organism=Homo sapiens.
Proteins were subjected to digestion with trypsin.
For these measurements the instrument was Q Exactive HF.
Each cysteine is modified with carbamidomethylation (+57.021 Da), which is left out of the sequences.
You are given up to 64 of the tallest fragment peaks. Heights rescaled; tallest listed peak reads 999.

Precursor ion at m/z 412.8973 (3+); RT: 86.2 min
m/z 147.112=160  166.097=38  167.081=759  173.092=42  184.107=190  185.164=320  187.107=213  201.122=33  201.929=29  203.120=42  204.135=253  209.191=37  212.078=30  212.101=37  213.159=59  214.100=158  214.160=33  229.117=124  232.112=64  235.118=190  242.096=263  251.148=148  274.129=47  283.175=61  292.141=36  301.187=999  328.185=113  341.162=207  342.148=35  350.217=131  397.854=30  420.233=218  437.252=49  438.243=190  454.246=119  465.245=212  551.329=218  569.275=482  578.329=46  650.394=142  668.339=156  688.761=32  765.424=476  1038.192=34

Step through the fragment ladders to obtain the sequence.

Neutral mass 1235.670 Da (precursor m/z 412.8973, 3+).

The y series goes from the C-terminus, and its starting value is water plus a proton (19.018):
y1 147.112: +128.094 = K
y2 204.135: +57.023 = G
y3 301.187: +97.052 = P
y4 438.243: +137.056 = H
y5 551.329: +113.086 = L/I
y6 650.394: +99.065 = V
y7 765.424: +115.030 = D
Step from the last y ion to MH+: 471.25 = a gap, not read here

The steps fix (471.25 Da)DVLHPGK, where a mass stands for residues that they leave open. I and L are not distinguished.

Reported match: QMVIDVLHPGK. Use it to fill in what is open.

471.25 Da is QMVI, whose residues add up to 471.252.
Total: 1235.670 Da calculated, 1235.670 Da from the precursor.

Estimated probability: 0.99
Matched peaks: y1 at 147.112, VI-CO internal at 185.164, y2-NH3 at 187.107, ID-CO internal at 201.122, y2 at 204.135, VI internal at 213.159, ID internal at 229.117, a2 at 232.112, HP internal at 235.118, b2-H2O at 242.096, LH internal at 251.148, y3-H2O at 283.175, HPG internal at 292.141, y3 at 301.187, VID internal at 328.185, b3-H2O at 341.162, b3-NH3 at 342.148, VLH internal at 350.217, y4-H2O at 420.233, y4 at 438.243, b4-H2O at 454.246, DVLH internal at 465.245, y5 at 551.329, b5-H2O at 569.275, y6 at 650.394, b6-H2O at 668.339, y7 at 765.424